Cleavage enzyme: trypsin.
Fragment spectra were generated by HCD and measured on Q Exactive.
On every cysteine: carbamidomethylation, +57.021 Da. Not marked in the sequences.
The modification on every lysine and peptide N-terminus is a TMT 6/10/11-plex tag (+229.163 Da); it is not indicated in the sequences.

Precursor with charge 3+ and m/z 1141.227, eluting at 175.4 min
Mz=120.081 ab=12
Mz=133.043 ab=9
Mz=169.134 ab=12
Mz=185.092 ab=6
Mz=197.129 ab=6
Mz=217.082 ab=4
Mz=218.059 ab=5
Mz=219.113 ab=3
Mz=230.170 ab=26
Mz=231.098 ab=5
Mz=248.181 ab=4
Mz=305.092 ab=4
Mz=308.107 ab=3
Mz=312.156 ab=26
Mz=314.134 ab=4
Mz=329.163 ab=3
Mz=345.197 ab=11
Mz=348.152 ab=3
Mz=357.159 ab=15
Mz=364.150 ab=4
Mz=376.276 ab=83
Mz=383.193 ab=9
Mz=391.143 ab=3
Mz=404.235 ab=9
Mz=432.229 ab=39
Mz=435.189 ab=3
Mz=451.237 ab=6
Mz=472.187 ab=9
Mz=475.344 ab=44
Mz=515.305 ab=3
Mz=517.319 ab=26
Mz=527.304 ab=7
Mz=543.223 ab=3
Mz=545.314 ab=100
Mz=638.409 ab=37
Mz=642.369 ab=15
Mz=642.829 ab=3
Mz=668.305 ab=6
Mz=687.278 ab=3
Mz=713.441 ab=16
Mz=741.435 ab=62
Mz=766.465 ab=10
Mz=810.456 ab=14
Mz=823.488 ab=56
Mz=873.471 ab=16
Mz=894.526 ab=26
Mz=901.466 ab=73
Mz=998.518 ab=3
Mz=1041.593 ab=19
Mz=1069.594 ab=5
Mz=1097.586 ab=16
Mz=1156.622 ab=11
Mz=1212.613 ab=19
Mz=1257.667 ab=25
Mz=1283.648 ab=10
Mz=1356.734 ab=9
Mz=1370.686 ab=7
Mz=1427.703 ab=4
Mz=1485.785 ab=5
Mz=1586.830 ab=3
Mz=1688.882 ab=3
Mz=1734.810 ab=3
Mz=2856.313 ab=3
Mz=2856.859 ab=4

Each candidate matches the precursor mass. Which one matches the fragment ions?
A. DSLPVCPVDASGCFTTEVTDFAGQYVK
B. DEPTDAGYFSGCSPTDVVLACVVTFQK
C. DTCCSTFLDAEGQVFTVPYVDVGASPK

A (DSLPVCPVDASGCFTTEVTDFAGQYVK). b and y ions matched in the spectrum: 25 for A, 2 for B and 2 for C.

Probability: 99%
Labelled peaks: y1 +K at 376.276; y2 +V at 475.344; y3 +Y at 638.409; y4 +Q at 766.465; y5 +G at 823.488; y6 +A at 894.526; y7 +F at 1041.593; y8 +D at 1156.622; y9 +T at 1257.667; y10 +V at 1356.734; y11 +E at 1485.785; y12 +T at 1586.830; b1 +D at 345.197; b2 +S at 432.229; b3 +L at 545.314; b4 +P at 642.369; b5 +V at 741.435; b6 +C at 901.466; b7 +P at 998.518; b8 +V at 1097.586; b9 +D at 1212.613; b10 +A at 1283.648; b11 +S at 1370.686; b12 +G at 1427.703; b14 +CF at 1734.810; b3-H2O at 527.304; a2 at 404.235; a3 at 517.319; a5 at 713.441; a6 at 873.471; a8 at 1069.594; internal PV-CO at 169.134; internal PV at 197.129; internal TD at 217.082; internal GC at 218.059; internal FA at 219.113; internal TE at 231.098; internal SGC at 305.092; internal CF at 308.107; internal PVD at 312.156; internal PVC at 357.159; internal TDF at 364.150; internal PVDA at 383.193; internal TDFA at 435.189; internal CPVD at 472.187; internal PVCPVD at 668.305; Imm-F at 120.081; Imm-C(cam) at 133.043; intact tag at 230.170